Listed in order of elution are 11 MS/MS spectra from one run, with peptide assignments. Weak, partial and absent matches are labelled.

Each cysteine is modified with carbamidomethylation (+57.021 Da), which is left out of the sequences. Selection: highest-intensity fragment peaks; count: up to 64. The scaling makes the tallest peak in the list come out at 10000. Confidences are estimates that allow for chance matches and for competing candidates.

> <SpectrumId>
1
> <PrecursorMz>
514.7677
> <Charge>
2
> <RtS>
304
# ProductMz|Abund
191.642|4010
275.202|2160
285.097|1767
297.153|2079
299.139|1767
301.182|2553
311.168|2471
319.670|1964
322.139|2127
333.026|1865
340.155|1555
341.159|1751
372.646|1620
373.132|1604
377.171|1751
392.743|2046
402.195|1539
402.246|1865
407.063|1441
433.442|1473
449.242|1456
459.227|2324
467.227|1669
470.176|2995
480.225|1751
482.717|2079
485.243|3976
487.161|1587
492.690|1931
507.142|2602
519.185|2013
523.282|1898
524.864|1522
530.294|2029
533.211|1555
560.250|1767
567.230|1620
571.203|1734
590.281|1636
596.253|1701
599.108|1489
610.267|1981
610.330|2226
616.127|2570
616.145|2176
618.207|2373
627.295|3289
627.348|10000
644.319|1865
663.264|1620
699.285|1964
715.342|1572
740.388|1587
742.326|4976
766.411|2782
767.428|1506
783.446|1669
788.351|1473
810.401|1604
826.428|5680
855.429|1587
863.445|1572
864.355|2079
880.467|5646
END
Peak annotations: 402.246 is y3 | 530.294 is y4 | 627.348 is y5 | 783.446 is y6 | 449.242 is y7^2 | 627.295 is b5 | 610.330 is y5-NH3 | 766.411 is y6-NH3 | 880.467 is y7-NH3 | 610.267 is b5-NH3
Potential peptides:
  MNRPQNLR, about even
Observed mass: 1027.521 Da

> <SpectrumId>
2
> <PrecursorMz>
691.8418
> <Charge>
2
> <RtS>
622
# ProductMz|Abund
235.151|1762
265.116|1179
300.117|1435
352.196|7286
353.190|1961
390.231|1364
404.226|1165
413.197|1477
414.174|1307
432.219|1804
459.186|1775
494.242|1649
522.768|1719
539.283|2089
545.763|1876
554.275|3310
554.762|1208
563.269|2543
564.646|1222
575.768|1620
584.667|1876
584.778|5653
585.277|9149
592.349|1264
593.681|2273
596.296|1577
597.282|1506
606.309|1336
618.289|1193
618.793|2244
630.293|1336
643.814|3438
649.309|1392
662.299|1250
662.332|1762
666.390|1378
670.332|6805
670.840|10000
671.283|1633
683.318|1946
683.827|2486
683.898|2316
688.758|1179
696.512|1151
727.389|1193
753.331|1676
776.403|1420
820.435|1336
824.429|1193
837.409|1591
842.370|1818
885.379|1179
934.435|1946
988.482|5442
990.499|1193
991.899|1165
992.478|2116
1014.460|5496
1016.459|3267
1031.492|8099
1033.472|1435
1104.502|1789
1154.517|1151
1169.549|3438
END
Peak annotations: none
Potential peptides: unidentified
Observed mass: 1381.669 Da

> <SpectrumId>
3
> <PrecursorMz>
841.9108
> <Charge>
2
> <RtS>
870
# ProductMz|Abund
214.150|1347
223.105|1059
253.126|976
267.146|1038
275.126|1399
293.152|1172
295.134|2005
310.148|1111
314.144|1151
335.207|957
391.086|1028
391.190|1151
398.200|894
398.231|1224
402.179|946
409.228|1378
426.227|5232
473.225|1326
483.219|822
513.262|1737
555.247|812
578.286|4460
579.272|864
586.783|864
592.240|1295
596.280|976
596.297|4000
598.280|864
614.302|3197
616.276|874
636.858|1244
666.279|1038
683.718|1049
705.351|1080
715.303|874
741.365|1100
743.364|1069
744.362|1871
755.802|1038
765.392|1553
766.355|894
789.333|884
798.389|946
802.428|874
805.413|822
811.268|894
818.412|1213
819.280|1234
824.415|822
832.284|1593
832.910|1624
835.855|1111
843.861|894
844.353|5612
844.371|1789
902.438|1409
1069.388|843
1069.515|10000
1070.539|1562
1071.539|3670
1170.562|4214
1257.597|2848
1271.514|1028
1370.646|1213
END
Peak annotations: 743.364 is y7 | 1069.515 is y11 | 1170.562 is y12 | 1257.597 is y13 | 426.227 is b4 | 513.262 is b5 | 614.302 is b6 | 741.365 is y15-NH3^2 | 295.134 is b3-H2O | 596.297 is b6-H2O | 832.910 is p-H2O^2
Potential peptides:
  PSQLSTPAASPSASEPR, more likely than not
Observed mass: 1681.807 Da

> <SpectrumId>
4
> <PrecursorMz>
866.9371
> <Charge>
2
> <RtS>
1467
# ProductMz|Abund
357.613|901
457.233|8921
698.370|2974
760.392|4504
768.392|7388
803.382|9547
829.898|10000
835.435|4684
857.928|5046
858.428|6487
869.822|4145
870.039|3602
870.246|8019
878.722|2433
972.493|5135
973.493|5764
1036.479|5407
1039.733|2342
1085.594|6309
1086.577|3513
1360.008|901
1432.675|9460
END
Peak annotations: 457.233 is b4 | 698.370 is b6 | 835.435 is b7 | 972.493 is b8 | 1085.594 is b9 | 1432.675 is b12 | 857.928 is p-H2O^2 | 858.428 is p-NH3^2 | 973.493 is b8 isotope
Potential peptides:
  SLQQQIHHIMESPGK, less likely
Observed mass: 1731.860 Da

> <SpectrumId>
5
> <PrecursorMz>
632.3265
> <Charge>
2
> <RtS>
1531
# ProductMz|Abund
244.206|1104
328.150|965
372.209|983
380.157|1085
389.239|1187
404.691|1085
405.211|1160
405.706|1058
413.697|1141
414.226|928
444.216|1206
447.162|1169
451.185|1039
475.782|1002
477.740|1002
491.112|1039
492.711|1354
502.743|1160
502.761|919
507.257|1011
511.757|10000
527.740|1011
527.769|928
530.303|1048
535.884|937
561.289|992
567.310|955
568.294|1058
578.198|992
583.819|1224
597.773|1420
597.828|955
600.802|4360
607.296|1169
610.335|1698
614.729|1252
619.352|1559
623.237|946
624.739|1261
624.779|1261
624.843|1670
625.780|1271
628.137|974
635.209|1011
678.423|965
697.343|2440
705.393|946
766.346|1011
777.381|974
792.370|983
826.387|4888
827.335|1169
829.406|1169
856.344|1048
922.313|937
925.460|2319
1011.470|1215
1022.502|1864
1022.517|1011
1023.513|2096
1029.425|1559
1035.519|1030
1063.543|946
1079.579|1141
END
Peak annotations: 697.343 is y5 | 826.387 is y6 | 413.697 is y6^2 | 925.460 is y7 | 1022.517 is y8 | 511.757 is y8^2 | 568.294 is y9^2 | 567.310 is b6 | 404.691 is y6-H2O^2 | 502.761 is y8-H2O^2
Potential peptides:
  AGLPVEHHTFR, almost certain
Molecular formula: C57H86N18O15
Observed mass: 1262.638 Da

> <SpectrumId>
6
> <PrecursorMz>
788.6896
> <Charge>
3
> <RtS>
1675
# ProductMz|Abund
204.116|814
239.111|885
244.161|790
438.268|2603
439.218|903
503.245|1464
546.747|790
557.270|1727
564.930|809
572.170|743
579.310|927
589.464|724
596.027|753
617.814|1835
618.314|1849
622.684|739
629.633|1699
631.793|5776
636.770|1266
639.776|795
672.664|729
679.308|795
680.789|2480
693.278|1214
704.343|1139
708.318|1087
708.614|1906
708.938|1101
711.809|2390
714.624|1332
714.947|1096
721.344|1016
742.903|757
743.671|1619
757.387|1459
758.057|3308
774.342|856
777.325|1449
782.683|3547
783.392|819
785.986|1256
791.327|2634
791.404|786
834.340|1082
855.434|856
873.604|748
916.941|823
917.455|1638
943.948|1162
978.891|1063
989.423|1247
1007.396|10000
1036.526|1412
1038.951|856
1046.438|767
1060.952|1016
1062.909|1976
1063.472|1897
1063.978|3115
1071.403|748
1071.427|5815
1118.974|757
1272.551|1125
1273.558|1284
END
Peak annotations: 244.161 is y2 | 989.423 is y8 | 1046.438 is y9 | 1272.551 is y11 | 636.770 is y11^2 | 1063.472 is y19^2 | 239.111 is b2 | 439.218 is b8^2 | 503.245 is b9^2 | 1060.952 is b19^2 | 679.308 is b13-H2O^2 | 978.891 is b18-NH3^2 | 782.683 is p-H2O^3 | 1063.978 is y19^2 isotope | 1273.558 is y11 isotope
Potential peptides:
  HTPFSHLGQSPEGCSSYTFPK, about even
Observed mass: 2363.047 Da

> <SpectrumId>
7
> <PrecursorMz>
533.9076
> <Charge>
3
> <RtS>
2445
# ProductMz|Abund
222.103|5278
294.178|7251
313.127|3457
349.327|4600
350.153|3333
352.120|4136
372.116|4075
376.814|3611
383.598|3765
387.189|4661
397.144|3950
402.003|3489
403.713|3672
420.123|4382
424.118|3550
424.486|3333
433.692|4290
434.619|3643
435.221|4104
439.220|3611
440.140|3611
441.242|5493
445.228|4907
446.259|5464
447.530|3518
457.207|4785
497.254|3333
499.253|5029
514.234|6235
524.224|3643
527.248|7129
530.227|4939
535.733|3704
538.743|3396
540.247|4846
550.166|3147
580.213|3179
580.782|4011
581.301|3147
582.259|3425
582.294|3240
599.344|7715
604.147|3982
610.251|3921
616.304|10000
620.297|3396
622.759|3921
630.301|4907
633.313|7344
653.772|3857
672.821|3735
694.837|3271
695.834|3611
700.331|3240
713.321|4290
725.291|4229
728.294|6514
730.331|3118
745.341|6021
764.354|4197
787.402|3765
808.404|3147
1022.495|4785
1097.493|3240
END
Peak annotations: 294.178 is y2 | 633.313 is y5 | 1022.495 is y8 | 694.837 is y12^2 | 725.291 is b7 | 653.772 is b12^2 | 745.341 is y6-NH3 | 352.120 is b4-H2O
Potential peptides:
  N[Ammonia-loss]NGTAHFLEHMAFK, less likely
  NN[Ammonia-loss]GTAHFLEHMAFK, less likely
The peaks do not settle the modification site.
Observed mass: 1598.701 Da

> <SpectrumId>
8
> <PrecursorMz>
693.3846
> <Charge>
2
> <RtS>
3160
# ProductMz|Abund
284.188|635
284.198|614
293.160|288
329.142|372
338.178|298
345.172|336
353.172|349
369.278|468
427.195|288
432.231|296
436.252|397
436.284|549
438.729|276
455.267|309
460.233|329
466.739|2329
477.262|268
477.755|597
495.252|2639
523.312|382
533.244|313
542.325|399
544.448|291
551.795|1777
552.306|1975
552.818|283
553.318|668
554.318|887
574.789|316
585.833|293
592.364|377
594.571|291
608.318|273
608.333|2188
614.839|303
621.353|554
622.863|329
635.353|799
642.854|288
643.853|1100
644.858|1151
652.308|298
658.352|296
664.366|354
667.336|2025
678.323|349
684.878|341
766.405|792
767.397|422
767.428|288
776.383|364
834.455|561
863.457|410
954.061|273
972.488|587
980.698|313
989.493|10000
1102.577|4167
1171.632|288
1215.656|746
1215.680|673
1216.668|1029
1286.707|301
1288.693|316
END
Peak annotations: 338.178 is y2 | 552.306 is y4 | 667.336 is y5 | 766.405 is y6 | 863.457 is y7 | 432.231 is y7^2 | 466.739 is y8^2 | 989.493 is y9 | 495.252 is y9^2 | 1102.577 is y10 | 551.795 is y10^2 | 1215.680 is y11 | 608.333 is y11^2 | 1286.707 is y12 | 643.853 is y12^2 | 284.198 is b3 | 523.312 is b6 | 834.455 is b9 | 972.488 is y9-NH3 | 635.353 is y12-NH3^2 | 436.284 is b5-H2O | 684.878 is p-NH3^2
Potential peptides:
  VALIGS[Dehydrated]PVDLTYR, highly likely
Molecular formula: C64H104N16O18
Observed mass: 1384.755 Da

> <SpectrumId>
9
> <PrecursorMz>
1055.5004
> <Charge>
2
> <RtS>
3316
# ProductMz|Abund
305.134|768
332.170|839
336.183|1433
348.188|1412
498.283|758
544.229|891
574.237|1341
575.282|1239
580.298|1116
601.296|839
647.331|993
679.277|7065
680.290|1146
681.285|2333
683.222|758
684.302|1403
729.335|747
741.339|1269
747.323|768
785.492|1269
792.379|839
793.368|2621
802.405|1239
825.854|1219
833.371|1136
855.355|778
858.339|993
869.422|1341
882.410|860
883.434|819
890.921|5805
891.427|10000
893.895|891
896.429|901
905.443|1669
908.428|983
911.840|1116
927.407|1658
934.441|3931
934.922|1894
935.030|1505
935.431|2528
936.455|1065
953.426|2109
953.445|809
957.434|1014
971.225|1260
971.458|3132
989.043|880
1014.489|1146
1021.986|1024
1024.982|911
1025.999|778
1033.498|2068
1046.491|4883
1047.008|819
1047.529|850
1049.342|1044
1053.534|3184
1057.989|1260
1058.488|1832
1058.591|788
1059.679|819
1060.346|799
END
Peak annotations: 348.188 is y4 | 679.277 is y7 | 792.379 is y8 | 905.443 is y9 | 890.921 is y16^2 | 934.441 is y17^2 | 971.458 is b8 | 1058.488 is b9 | 574.237 is y6-H2O | 882.410 is y16-NH3^2 | 580.298 is b5-H2O | 855.355 is b7-NH3 | 953.445 is b8-H2O | 1046.491 is p-H2O^2 | 1047.008 is p-NH3^2 | 729.335 is internal PK[Carbamyl]CNVS | 891.427 is y16^2 isotope
Potential peptides:
  ELSPK[Carbamyl]CNVSFLLSEDGSGK, less likely
Observed mass: 2108.986 Da

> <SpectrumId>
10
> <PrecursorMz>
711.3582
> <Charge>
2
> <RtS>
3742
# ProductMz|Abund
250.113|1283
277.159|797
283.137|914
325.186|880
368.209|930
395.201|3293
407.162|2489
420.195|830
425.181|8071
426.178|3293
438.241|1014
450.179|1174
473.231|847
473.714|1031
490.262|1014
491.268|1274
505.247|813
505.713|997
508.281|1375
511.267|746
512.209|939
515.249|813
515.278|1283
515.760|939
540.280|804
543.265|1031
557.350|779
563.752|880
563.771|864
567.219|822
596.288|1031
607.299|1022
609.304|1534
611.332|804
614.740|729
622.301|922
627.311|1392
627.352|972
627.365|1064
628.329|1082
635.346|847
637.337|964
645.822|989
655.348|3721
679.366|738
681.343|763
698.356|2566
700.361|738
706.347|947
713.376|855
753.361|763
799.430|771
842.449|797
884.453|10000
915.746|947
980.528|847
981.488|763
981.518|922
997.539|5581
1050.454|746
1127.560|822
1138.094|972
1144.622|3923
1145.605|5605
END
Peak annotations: 490.262 is y4 | 627.311 is y5 | 698.356 is y6 | 884.453 is y8 | 997.539 is y9 | 1144.622 is y10 | 425.181 is b3 | 515.249 is b9^2 | 473.231 is y4-NH3 | 645.822 is y11-NH3^2 | 407.162 is b3-H2O | 706.347 is b6-H2O | 563.771 is b10-NH3^2 | 250.113 is a2 | 325.186 is internal PNL | 395.201 is internal SVAH | 420.195 is internal AHPN
Potential peptides:
  NYFISVAHPNLF, highly likely
Molecular formula: C69H96N16O17
Observed mass: 1420.702 Da

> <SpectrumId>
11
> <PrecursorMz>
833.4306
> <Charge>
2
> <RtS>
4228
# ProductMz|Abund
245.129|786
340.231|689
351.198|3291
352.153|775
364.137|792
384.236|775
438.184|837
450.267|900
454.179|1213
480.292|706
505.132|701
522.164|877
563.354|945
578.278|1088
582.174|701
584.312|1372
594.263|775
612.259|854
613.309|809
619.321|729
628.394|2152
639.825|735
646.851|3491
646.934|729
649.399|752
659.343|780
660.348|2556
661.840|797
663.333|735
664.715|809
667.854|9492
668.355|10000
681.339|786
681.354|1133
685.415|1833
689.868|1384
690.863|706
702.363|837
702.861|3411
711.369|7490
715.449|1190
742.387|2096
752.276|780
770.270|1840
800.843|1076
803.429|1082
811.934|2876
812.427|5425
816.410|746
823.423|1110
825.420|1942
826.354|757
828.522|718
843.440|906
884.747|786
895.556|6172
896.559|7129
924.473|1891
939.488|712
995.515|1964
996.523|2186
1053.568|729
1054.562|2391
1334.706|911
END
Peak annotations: 351.198 is y3 | 450.267 is y4 | 563.354 is y5 | 823.423 is y7 | 924.473 is y8 | 995.515 is y9 | 619.321 is y11^2 | 1334.706 is y12 | 667.854 is y12^2 | 711.369 is y13^2 | 245.129 is b2 | 742.387 is b7 | 843.440 is b8 | 659.343 is y12-NH3^2 | 702.363 is y13-H2O^2 | 702.861 is y13-NH3^2 | 825.420 is b8-H2O | 668.355 is y12^2 isotope | 996.523 is y9 isotope
Potential peptides:
  IMSPAK[Carbamyl]ATEMLVFGK, highly likely
Molecular formula: C74H124N18O21S2
Observed mass: 1664.847 Da

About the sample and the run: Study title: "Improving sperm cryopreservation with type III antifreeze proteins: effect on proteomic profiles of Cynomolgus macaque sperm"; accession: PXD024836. Experimental condition: organism: Macaca fascicularis; material: sperm. Proteins were digested with trypsin. Instrument: timsTOF Pro.